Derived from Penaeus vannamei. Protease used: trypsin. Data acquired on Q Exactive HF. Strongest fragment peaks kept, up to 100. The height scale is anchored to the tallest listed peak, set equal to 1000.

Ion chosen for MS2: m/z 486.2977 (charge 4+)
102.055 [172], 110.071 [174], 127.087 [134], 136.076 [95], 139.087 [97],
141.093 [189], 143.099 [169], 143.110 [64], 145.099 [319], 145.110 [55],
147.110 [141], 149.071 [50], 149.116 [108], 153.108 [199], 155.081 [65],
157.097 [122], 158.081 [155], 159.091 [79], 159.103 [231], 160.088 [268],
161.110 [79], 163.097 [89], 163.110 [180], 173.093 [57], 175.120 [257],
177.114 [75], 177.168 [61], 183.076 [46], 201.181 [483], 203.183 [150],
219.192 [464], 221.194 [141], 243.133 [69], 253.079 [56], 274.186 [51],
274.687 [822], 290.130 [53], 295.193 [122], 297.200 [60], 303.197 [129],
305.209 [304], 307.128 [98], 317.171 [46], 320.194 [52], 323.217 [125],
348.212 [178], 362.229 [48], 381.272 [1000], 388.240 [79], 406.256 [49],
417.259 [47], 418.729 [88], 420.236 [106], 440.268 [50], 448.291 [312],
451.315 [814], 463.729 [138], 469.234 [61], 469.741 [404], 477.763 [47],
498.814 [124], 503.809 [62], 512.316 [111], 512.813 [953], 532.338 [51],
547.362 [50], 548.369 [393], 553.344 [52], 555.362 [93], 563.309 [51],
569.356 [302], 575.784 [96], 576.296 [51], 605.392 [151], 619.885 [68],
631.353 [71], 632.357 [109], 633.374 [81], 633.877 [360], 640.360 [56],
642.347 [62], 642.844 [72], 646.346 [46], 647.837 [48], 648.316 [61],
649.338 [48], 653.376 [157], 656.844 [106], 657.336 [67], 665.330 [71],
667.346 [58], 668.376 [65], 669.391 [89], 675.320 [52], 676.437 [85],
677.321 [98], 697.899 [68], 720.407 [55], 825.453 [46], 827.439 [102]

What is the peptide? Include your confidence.
(itraq8)-TGK(itraq8)ELEAGPK(itraq8) (99%)

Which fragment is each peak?
y1+ (451.315), y2+ (548.369), y2++ (274.687), y3+ (605.392), y3++ (303.197), y4+ (676.437), b1+ (406.256), b3++ (448.291), b4++ (512.813), b5++ (569.356), b6++ (633.877), b7++ (669.391), b8++ (697.899), b4-H2O++ (503.809), imm(E) (102.055), whole tag (305.209)

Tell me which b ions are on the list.
b1, b3, b4, b5, b6, b7 and b8.